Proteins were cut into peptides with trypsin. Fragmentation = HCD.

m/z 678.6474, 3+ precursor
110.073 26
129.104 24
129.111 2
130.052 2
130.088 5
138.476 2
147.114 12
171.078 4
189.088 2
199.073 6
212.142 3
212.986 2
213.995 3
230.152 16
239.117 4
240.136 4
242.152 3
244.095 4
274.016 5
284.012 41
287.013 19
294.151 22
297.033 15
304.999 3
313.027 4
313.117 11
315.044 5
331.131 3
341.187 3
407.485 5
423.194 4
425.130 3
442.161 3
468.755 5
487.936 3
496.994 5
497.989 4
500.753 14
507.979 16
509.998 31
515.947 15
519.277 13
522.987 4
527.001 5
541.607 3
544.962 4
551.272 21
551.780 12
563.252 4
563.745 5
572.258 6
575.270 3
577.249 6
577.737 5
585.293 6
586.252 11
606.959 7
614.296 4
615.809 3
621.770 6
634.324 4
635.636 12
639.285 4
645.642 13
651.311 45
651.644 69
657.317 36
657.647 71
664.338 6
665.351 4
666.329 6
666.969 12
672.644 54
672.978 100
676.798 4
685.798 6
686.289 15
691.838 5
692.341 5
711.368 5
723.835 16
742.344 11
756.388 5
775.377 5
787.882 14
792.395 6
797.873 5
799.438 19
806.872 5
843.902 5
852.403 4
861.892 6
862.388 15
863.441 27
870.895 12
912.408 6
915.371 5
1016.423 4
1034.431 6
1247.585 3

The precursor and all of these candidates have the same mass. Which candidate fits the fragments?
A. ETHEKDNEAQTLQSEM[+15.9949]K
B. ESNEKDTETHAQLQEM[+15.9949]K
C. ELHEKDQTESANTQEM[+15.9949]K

B fits best. How many b and y ions match? 5 for A, 19 for B and 5 for C.

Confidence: 0.99
Annotated peaks:
- 110.073: imm H
- 129.104: y1-H2O
- 130.088: y1-NH3
- 147.114: y1
- 189.088: a2
- 199.073: b2-H2O
- 230.152: y2-CH4SO
- 239.117: int(TH)
- 242.152: int(QL)
- 244.095: int(NE)
- 294.151: y2
- 313.117: b3-H2O
- 331.131: b3
- 423.194: y3
- 442.161: b4-H2O
- 468.755: y8-CH4SO^2+
- 500.753: y8^2+
- 519.277: y9-CH4SO^2+
- 551.272: y9^2+
- 577.249: b10-H2O^2+
- 577.737: b10-NH3^2+
- 586.252: b10^2+
- 615.809: y10^2+
- 621.770: b11^2+
- 634.324: y11-CH4SO^2+
- 635.636: y16^3+
- 657.317: y11-H2O^2+
- 664.338: y5
- 666.329: y11^2+
- 672.644: precursor-H2O^3+
- 672.978: precursor-NH3^3+
- 676.798: b12-H2O^2+
- 685.798: b12^2+
- 691.838: y12-CH4SO^2+
- 692.341: y12-CH4SO^2+ 13C
- 723.835: y12^2+
- 742.344: b13^2+
- 775.377: y6-NH3
- 787.882: y13^2+
- 792.395: y6
- 797.873: b14-NH3^2+
- 799.438: y7-CH4SO
- 843.902: y14-NH3^2+
- 852.403: y14^2+
- 861.892: b15-H2O^2+
- 862.388: b15-NH3^2+
- 863.441: y7
- 870.895: b15^2+
- 915.371: b8-H2O
- 1016.423: b9-H2O
- 1034.431: b9